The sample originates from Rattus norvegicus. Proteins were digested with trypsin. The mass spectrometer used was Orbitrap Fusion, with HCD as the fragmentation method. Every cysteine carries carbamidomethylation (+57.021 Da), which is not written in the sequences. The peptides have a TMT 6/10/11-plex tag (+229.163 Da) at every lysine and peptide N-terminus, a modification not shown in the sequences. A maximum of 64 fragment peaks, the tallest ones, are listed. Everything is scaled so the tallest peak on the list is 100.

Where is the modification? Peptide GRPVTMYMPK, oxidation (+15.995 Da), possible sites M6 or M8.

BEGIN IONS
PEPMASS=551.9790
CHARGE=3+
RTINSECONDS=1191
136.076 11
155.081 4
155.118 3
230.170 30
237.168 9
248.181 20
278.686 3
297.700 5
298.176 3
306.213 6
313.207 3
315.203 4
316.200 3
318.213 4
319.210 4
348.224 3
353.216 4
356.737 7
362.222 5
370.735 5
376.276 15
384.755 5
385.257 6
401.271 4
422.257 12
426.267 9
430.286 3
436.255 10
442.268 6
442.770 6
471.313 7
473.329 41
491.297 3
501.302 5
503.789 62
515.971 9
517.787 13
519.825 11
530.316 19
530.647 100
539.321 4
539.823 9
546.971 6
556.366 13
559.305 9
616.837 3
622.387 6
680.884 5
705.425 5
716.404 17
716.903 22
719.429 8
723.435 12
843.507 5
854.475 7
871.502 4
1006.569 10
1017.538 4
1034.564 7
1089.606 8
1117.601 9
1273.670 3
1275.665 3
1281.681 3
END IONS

The peptide is GRPVTMYM[+15.9949]PK, with the modification on M8. On the basis of b6²⁺ at 436.255, b7²⁺ at 517.787 and b7 at 1034.564, the site that fits is M8, not M6.

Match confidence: very high
Interpreted peaks:
530.647: precursor-CH4SO³⁺
473.329: y2
230.170: intact tag
376.276: y1
517.787: b7²⁺
556.366: y3-CH4SO
723.435: b5-NH3
136.076: immonium Y
436.255: b6²⁺
1006.569: a7
237.168: y2²⁺
426.267: b2-NH3
1117.601: b8-CH4SO
719.429: y4-CH4SO
854.475: b6-NH3
1034.564: b7
622.387: b4-NH3
370.735: b5²⁺
362.222: b5-NH3²⁺
843.507: a6
871.502: b6
1017.538: b7-NH3
298.176: internal PVT